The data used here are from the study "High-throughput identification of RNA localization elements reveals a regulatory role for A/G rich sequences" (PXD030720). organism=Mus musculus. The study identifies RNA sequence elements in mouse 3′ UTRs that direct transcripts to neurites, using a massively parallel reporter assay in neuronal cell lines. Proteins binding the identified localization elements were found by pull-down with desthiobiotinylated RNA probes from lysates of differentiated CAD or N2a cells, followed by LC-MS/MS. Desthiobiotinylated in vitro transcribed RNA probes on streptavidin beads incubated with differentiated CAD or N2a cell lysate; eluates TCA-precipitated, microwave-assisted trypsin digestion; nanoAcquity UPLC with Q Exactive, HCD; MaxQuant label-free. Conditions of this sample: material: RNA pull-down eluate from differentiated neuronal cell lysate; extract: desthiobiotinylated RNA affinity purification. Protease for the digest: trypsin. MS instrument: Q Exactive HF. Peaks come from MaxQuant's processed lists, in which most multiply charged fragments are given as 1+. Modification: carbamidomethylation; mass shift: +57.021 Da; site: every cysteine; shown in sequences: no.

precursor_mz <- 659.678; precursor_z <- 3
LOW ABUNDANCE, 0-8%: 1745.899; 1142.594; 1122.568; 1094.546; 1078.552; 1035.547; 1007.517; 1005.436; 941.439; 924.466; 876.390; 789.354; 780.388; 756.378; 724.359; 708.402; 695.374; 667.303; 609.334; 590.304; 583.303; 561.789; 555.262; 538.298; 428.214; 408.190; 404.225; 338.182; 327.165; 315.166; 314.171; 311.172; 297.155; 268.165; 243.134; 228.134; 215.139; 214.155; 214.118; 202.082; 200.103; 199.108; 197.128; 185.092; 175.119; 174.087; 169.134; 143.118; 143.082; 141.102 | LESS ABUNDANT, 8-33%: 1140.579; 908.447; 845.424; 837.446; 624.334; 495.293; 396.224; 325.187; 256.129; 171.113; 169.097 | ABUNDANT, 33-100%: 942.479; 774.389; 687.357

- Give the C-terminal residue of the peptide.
  R = arginine.

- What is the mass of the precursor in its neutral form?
  The neutral mass is 1976.012 Da, from (m/z − 1.00728) × 3.

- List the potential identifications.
  - AAAPVQAVEPTPASPWTQR (confidence 0.99)

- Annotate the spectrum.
  141.102 int AP-CO, 143.082 b2+, 143.118 int AV-CO, 169.097 int AP, 169.134 int PV-CO, 171.113 int AV, 175.119 y1+, 185.092 int SP, 197.128 int PV, 199.108 int PT, 200.103 int QA, 214.118 b3+, 228.134 int VQ, 256.129 int PAS, 268.165 int APV, 311.172 b4+, 325.187 int PVQ, 396.224 int APVQ, 404.225 y3+, 428.214 int QAVE, 495.293 int PVQAV, 538.298 b6+, 561.789 y10-H2O++, 590.304 y4+, 609.334 b7+, 624.334 int PVQAVE, 687.357 y5+, 708.402 b8+, 756.378 y6-H2O+, 774.389 y6+, 837.446 b9+, 845.424 y7+, 924.466 y8-H2O+, 942.479 y8+, 1035.547 b11+, 1122.568 y10-H2O+, 1140.579 y10+, 1745.899 y16-H2O+

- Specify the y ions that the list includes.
  y1, y3, y4, y5, y6, y7, y8 and y10.

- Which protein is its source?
  Probable ATP-dependent RNA helicase DDX20 (Ddx20, Q9JJY4), residues 24 to 42 (shared; other genes: 1).

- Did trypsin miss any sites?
  No missed sites.